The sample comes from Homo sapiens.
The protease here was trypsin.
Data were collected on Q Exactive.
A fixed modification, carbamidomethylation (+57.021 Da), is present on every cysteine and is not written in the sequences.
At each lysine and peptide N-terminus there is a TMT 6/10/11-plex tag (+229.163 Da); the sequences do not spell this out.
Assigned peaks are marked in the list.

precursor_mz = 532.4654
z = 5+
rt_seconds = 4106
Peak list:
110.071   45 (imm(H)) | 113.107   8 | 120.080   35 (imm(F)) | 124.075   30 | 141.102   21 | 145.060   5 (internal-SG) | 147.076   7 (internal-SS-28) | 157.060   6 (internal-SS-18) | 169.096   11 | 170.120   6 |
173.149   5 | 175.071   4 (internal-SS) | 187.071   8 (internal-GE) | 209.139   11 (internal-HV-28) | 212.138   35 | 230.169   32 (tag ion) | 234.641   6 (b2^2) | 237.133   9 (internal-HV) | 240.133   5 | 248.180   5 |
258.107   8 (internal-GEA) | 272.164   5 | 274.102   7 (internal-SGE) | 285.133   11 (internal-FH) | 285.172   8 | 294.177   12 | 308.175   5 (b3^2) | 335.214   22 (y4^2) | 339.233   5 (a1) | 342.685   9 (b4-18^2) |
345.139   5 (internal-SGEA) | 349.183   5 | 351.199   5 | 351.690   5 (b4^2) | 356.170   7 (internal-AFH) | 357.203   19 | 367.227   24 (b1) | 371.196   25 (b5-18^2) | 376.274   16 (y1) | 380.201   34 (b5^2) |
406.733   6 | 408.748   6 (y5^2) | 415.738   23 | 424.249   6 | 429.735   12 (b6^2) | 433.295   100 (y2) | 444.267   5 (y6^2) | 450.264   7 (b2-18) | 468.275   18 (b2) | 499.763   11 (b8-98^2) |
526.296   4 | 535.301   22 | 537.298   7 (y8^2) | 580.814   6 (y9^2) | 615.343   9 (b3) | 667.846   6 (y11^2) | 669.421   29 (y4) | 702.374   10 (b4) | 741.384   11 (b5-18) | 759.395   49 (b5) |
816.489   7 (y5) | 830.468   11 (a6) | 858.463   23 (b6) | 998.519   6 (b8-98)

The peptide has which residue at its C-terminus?
Lysine, written K.

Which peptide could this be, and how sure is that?
- HTFSGVAS[Phospho]VESSSGEAFHVGK, 95%

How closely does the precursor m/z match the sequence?
m/z calculated: 532.4651. Resulting error: +0.5 ppm.

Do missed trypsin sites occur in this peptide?
It has none.

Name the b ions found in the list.
b1, b2, b3, b4, b5 and b6.